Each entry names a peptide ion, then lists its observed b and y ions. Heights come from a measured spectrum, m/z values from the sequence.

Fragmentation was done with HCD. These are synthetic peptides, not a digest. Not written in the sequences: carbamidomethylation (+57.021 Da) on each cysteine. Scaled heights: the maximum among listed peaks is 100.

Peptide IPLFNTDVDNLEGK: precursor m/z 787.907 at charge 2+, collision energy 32
(147.113 | 7.0) y1
(204.134 | 46.0) y2
(211.144 | 100.0) b2
(324.228 | 17.0) b3
(333.177 | 18.0) y3
(446.261 | 8.0) y4
(471.297 | 7.0) b4
(560.304 | 19.0) y5
(585.340 | 4.0) b5
(626.296 | 1.0) y11++
(675.331 | 14.0) y6
(731.365 | 46.0) y13++
(774.399 | 11.0) y7
(801.414 | 5.0) b7
(889.426 | 12.0) y8
(900.483 | 2.0) b8
(990.474 | 15.0) y9
(1015.509 | 5.0) b9
(1104.517 | 24.0) y10
(1129.552 | 6.0) b10
(1242.636 | 2.0) b11
(1251.585 | 30.0) y11
(1364.669 | 13.0) y12
(1461.722 | 4.0) y13

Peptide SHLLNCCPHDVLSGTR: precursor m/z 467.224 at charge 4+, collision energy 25
(175.119 | 9.0) y1
(210.614 | 8.0) y4++
(225.098 | 19.0) b2
(276.167 | 4.0) y2
(283.158 | 2.0) b5++
(333.188 | 31.0) y3
(338.182 | 15.0) b3
(363.174 | 9.0) b6++
(420.220 | 100.0) y4
(434.529 | 3.0) y11+++
(442.733 | 9.0) y8++
(451.266 | 11.0) b4
(491.259 | 22.0) y9++
(533.304 | 7.0) y5
(565.309 | 6.0) b5
(571.275 | 7.0) y10++
(617.758 | 65.0) b10++
(632.373 | 2.0) y6
(651.290 | 12.0) y11++
(667.292 | 95.0) b11++
(723.834 | 13.0) b12++
(725.340 | 8.0) b6
(747.400 | 13.0) y7

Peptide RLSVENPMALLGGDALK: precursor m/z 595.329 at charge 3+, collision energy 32
(147.113 | 5.0) y1
(260.197 | 5.0) y2
(293.171 | 3.0) b5++
(331.234 | 5.0) y3
(350.193 | 11.0) b6++
(398.719 | 32.0) b7++
(456.293 | 5.0) b4
(464.239 | 10.0) b8++
(499.758 | 10.0) b9++
(503.282 | 6.0) y5
(543.305 | 3.0) y11++
(560.304 | 52.0) y6
(585.336 | 12.0) b5
(673.388 | 32.0) y7
(699.378 | 100.0) b6
(786.472 | 20.0) y8
(857.509 | 34.0) y9
(927.472 | 7.0) b8
(988.550 | 3.0) y10
(998.509 | 28.0) b9
(1111.593 | 10.0) b10

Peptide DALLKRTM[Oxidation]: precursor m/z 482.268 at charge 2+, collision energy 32
(166.053 | 20.3) y1
(187.071 | 77.1) b2
(267.101 | 8.1) y2
(276.152 | 4.1) y4++
(300.155 | 66.2) b3
(332.694 | 37.8) y5++
(349.221 | 4.1) b6++
(389.236 | 64.8) y6++
(399.745 | 2.7) b7++
(413.239 | 4.1) b4
(423.202 | 29.7) y3
(424.755 | 40.6) y7++
(551.297 | 100.0) y4
(664.381 | 90.5) y5
(697.436 | 2.7) b6
(777.465 | 18.9) y6

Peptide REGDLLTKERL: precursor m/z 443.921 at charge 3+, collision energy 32
(273.174 | 5.0) y4++
(286.151 | 2.0) b2
(288.203 | 5.0) y2
(323.698 | 17.0) y5++
(343.172 | 2.0) b3
(380.240 | 9.0) y6++
(393.211 | 2.0) b7++
(417.246 | 23.0) y3
(436.782 | 10.0) y7++
(458.199 | 100.0) b4
(545.341 | 34.0) y4
(571.283 | 87.0) b5
(646.388 | 82.0) y5
(684.367 | 21.0) b6
(759.472 | 9.0) y6
(785.415 | 3.0) b7

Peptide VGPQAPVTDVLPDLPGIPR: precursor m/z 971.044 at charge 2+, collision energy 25
(175.119 | 2.0) y1
(272.172 | 14.0) y2
(382.208 | 5.0) b4
(442.277 | 1.0) y4
(453.246 | 38.0) b5
(539.330 | 23.0) y5
(550.298 | 2.0) b6
(649.367 | 8.0) b7
(652.414 | 14.0) y6
(696.398 | 1.0) y13++
(744.925 | 6.0) y14++
(750.414 | 3.0) b8
(767.441 | 2.0) y7
(780.443 | 6.0) y15++
(864.494 | 39.0) y8
(892.999 | 32.0) y17++
(921.510 | 9.0) y18++
(964.510 | 6.0) b10
(977.578 | 11.0) y9
(1076.646 | 7.0) y10
(1077.594 | 15.0) b11
(1191.673 | 8.0) y11
(1289.674 | 3.0) b13
(1292.721 | 12.0) y12
(1391.789 | 4.0) y13
(1402.758 | 9.0) b14
(1488.842 | 100.0) y14
(1559.879 | 12.0) y15
(1669.916 | 4.0) b17
(1687.938 | 2.0) y16

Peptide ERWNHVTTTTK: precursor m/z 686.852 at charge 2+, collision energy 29
(147.113 | 38.0) y1
(248.160 | 73.0) y2
(286.151 | 20.0) b2
(349.208 | 58.0) y3
(362.170 | 13.0) b5++
(411.704 | 22.0) b6++
(450.256 | 55.0) y4
(462.228 | 40.0) b7++
(472.230 | 4.0) b3
(512.752 | 20.0) b8++
(551.304 | 97.0) y5
(563.275 | 30.0) b9++
(586.273 | 18.0) b4
(613.799 | 35.0) b10++
(622.331 | 100.0) y10++
(650.372 | 26.0) y6
(723.332 | 39.0) b5
(787.431 | 11.0) y7
(822.401 | 88.0) b6
(901.474 | 11.0) y8
(923.448 | 38.0) b7
(1024.496 | 31.0) b8
(1087.553 | 15.0) y9
(1125.544 | 40.0) b9
(1226.591 | 21.0) b10

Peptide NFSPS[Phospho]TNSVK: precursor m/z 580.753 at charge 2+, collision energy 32
(147.113 | 16.0) y1
(246.181 | 6.0) y2
(262.119 | 100.0) b2
(349.151 | 27.0) b3
(406.681 | 24.0) y7++
(450.197 | 7.0) y8++
(548.304 | 10.0) y5
(715.302 | 26.0) y6
(812.355 | 84.0) y7
(899.387 | 53.0) y8

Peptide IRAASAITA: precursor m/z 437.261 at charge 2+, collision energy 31
(191.103 | 73.0) y2
(270.192 | 2.0) b2
(285.672 | 1.0) b6++
(392.737 | 15.0) b8++
(412.267 | 2.0) b4
(499.299 | 7.0) b5
(570.336 | 100.0) b6
(683.420 | 73.0) b7
(784.468 | 3.0) b8

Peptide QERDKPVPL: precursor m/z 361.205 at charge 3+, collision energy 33
(132.102 | 10.4) y1
(229.155 | 100.0) y2
(377.696 | 18.2) b6++
(414.210 | 3.9) b3
(529.237 | 33.8) b4
(657.331 | 29.9) b5
(754.384 | 6.5) b6

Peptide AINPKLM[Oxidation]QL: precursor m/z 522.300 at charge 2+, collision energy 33
(132.102 | 12.0) y1
(185.128 | 70.0) b2
(260.160 | 11.0) y2
(299.171 | 19.0) b3
(373.217 | 7.0) y6++
(392.723 | 1.0) b7++
(407.196 | 12.0) y3
(430.239 | 3.0) y7++
(520.280 | 7.0) y4
(524.319 | 1.0) b5
(637.403 | 7.0) b6
(648.375 | 19.0) y5
(745.428 | 100.0) y6
(784.439 | 16.0) b7
(859.471 | 56.0) y7
(912.497 | 6.0) b8

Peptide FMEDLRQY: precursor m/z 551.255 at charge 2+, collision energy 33
(182.081 | 6.0) y1
(279.116 | 12.0) b2
(310.140 | 2.0) y2
(408.159 | 2.0) b3
(466.241 | 9.0) y3
(477.721 | 1.0) y7++
(523.186 | 1.0) b4
(579.325 | 63.0) y4
(694.352 | 32.0) y5
(792.371 | 3.0) b6
(823.394 | 100.0) y6
(920.429 | 1.0) b7
(954.435 | 36.0) y7

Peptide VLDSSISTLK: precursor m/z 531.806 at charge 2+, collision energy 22
(147.113 | 2.0) y1
(213.160 | 86.0) b2
(260.197 | 1.0) y2
(328.187 | 15.0) b3
(361.245 | 2.0) y3
(415.219 | 3.0) b4
(448.277 | 6.0) y4
(482.271 | 8.0) y9++
(502.251 | 2.0) b5
(561.361 | 5.0) y5
(648.393 | 7.0) y6
(735.425 | 14.0) y7
(850.452 | 100.0) y8
(963.536 | 12.0) y9

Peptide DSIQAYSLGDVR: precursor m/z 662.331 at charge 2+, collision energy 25
(175.119 | 6.0) y1
(203.066 | 10.0) b2
(274.187 | 39.0) y2
(316.150 | 20.0) b3
(389.214 | 7.0) y3
(405.211 | 1.0) y7++
(444.209 | 18.0) b4
(446.236 | 38.0) y4
(504.759 | 17.0) y9++
(515.246 | 31.0) b5
(559.320 | 21.0) y5
(561.301 | 13.0) y10++
(646.352 | 73.0) y6
(678.309 | 7.0) b6
(765.341 | 3.0) b7
(809.415 | 97.0) y7
(878.425 | 1.0) b8
(880.452 | 100.0) y8
(1008.511 | 54.0) y9
(1121.595 | 2.0) y10